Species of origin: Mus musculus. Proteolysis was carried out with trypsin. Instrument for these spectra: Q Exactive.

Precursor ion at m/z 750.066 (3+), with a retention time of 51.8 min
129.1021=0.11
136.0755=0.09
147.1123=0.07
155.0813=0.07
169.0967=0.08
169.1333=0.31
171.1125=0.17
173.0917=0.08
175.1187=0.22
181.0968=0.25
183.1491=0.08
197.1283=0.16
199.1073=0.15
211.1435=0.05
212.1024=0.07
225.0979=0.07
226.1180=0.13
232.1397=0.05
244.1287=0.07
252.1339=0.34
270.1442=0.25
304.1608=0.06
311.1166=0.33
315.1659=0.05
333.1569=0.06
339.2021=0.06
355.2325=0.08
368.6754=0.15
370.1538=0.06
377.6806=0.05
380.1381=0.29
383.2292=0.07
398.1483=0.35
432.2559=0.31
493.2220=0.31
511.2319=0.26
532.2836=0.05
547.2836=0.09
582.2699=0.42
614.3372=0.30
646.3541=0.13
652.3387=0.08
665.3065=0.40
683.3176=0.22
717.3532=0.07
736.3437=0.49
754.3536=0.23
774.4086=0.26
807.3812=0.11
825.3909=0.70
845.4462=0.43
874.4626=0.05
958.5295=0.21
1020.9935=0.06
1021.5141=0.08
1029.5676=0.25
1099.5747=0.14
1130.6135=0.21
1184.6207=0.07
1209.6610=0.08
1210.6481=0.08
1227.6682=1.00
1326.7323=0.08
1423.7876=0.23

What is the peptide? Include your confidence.
* [Acetyl]-MHSLATAAPVPTALAQVDREK | 99%

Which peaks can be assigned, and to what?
{"147.1123": "y1", "432.2559": "y3", "547.2836": "y4", "646.3541": "y5", "774.4086": "y6", "845.4462": "y7", "958.5295": "y8", "1029.5676": "y9", "1130.6135": "y10", "1227.6682": "y11", "614.3372": "y11(2+)", "1326.7323": "y12", "1423.7876": "y13", "311.1166": "b2", "398.1483": "b3", "511.2319": "b4", "582.2699": "b5", "683.3176": "b6", "754.3536": "b7", "377.6806": "b7(2+)", "825.3909": "b8", "1021.5141": "b10", "129.1021": "y1-H2O", "315.1659": "y5-NH3(2+)", "1209.6610": "y11-H2O", "1210.6481": "y11-NH3", "380.1381": "b3-H2O", "493.2220": "b4-H2O", "665.3065": "b6-H2O", "333.1569": "b6-H2O(2+)", "736.3437": "b7-H2O", "368.6754": "b7-H2O(2+)", "807.3812": "b8-H2O", "370.1538": "a3", "155.0813": "internal-AT-H2O", "169.0967": "internal-AP", "169.1333": "internal-PV-CO", "171.1125": "internal-PT-CO", "173.0917": "internal-AT", "181.0968": "internal-PT-H2O", "197.1283": "internal-PV", "199.1073": "internal-PT", "225.0979": "internal-HS", "226.1180": "internal-ATA-H2O", "244.1287": "internal-ATA", "252.1339": "internal-PTA-H2O", "270.1442": "internal-PTA", "339.2021": "internal-AAPV", "383.2292": "internal-PTAL"}

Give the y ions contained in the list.
y1, y3, y4, y5, y6, y7, y8, y9, y10, y11, y12 and y13.

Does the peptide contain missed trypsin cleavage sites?
The missed-cleavage count is 1, with no cut after R19.